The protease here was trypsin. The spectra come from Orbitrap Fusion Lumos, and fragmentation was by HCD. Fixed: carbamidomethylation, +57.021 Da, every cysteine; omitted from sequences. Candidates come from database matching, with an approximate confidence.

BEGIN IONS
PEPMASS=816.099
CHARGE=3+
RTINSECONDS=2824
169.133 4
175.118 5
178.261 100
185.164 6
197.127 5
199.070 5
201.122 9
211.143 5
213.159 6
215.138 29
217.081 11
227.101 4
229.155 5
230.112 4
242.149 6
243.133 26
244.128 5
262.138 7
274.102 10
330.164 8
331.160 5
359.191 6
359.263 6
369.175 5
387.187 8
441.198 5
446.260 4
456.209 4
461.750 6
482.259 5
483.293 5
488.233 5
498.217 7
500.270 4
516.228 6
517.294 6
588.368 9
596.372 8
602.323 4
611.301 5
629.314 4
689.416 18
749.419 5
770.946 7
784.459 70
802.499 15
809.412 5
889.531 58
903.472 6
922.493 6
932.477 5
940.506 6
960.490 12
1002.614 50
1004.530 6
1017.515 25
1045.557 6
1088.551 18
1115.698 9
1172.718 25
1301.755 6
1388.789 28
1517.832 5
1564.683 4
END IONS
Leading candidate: VLAQAIADSAAFSIAGGGDTLAAIDK
How sure: 90%
Alternatives: none
Molecular formula: C107H176N28O37; Bond coverage: 11 of 25; Measured neutral mass: 2445.275 Da; Residues whose order the peaks leave open: V1-L2, A3-A5, A7-A10, A11-I14, G18-L21, A23-I24, D25-K26
Marked peaks:
185.164: a2
213.159: b2
244.128: y2-H2O
262.138: y2
446.260: y4
483.293: b5
500.270: y5-NH3
517.294: y5
596.372: b6
903.472: y9
922.493: b10-H2O
940.506: b10
960.490: y10
1017.515: y11
1088.551: y12
Likely interfering peptide: IESEGLLSLTTQLVK (2+), giving b2 243.133, b3 330.164, y3 359.263, b5 516.228, y5 588.368, b6 629.314, y6 689.416, y7 802.499, y8 889.531, y9 1002.614, y10 1115.698, y11 1172.718, y12 1301.755, y13 1388.789, y14 1517.832